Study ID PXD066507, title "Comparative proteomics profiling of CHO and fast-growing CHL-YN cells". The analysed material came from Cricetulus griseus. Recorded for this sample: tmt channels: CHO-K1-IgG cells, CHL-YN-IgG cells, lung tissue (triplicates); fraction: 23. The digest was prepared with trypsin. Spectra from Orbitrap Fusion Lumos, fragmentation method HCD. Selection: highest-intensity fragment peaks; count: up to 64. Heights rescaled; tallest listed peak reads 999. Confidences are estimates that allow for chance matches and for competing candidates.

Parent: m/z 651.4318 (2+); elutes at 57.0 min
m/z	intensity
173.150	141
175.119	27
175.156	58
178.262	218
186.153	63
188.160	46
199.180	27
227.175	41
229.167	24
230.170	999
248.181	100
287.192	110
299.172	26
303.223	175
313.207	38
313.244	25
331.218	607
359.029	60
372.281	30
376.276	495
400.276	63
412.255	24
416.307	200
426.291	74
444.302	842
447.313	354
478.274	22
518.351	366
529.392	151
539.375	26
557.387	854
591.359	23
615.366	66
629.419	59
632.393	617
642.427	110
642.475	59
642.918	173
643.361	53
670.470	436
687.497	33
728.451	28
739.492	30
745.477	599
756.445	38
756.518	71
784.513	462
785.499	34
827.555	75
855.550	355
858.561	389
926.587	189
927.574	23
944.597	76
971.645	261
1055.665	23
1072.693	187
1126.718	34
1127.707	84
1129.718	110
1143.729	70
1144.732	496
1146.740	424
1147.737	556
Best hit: [TMT6plex]-TLLLNAAK[TMT6plex]
Estimated probability: 99%
Modified residues: a TMT 6/10/11-plex tag on the N-terminus and a TMT 6/10/11-plex tag on K8
Precursor mass error: +0.5 ppm
Explained intensity: 73%
Ions assigned:
199.180,internal-LL-CO
227.175,internal-LL
230.170,cleaved tag
299.172,internal-LNA
303.223,a1
331.218,b1
376.276,y1
412.255,internal-LLNA
416.307,a2
426.291,b2-H2O
444.302,b2
447.313,y2
518.351,y3
529.392,a3
539.375,b3-H2O
557.387,b3
615.366,y4-NH3
632.393,y4
642.427,precursor-H2O(2+)
642.475,a4
642.918,precursor-NH3(2+)
670.470,b4
728.451,y5-NH3
745.477,y5
756.518,a5
784.513,b5
827.555,a6
855.550,b6
858.561,y6
926.587,b7
971.645,y7